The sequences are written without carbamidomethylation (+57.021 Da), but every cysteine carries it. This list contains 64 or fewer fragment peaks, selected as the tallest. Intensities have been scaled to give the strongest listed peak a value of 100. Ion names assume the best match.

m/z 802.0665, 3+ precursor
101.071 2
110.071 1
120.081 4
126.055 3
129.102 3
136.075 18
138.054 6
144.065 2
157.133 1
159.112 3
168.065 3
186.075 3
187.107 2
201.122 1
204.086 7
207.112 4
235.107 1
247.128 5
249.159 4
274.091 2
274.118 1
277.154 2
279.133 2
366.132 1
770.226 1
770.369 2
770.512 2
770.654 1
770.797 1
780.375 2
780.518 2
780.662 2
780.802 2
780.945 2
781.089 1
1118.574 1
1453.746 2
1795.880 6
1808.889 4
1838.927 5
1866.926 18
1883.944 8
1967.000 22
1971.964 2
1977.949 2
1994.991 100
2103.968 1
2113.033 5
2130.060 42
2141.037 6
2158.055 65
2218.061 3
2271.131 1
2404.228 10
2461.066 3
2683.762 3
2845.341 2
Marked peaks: 247.128 y2 +ID, 2218.061 y18, 187.107 b2 +SV, 1118.574 b10, 1795.880 b15, 1866.926 b16 +A, 1994.991 b17 +Q, 2158.055 b18 +Y, 2271.131 b19 +I, 1977.949 b17-NH3, 2141.037 b18-NH3, 159.112 a2, 1838.927 a16, 1967.000 a17, 2130.060 a18, 249.159 int. YI-CO, 277.154 int. YI, 101.071 imm Q, 120.081 imm F, 136.075 imm Y
Leading candidate: SVLKRQGYGEGFRWMAQYID - 90%
PTMs: none; Chemical formula: C109H162N30O30S; Theoretical neutral mass: 2403.1794 Da; Precursor mass error: -0.7 ppm; Matched intensity: 76%; Cleavages seen: 7 of 19; From protein: Small COPII coat GTPase SAR1B (SAR1B, Q9Y6B6); Location: 179-198; Neutral mass: 2403.178 Da; Residues whose order the peaks leave open: S1-V2, L3-E10, G11-M15

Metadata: Source species: Homo sapiens. Sample conditions: material: jejunum biopsy tissue; extract: peptides, guanidine HCl homogenate, acetonitrile precipitation, HLB solid phase extraction, reduced and alkylated. No protease was added before measurement. MS instrument: Q Exactive.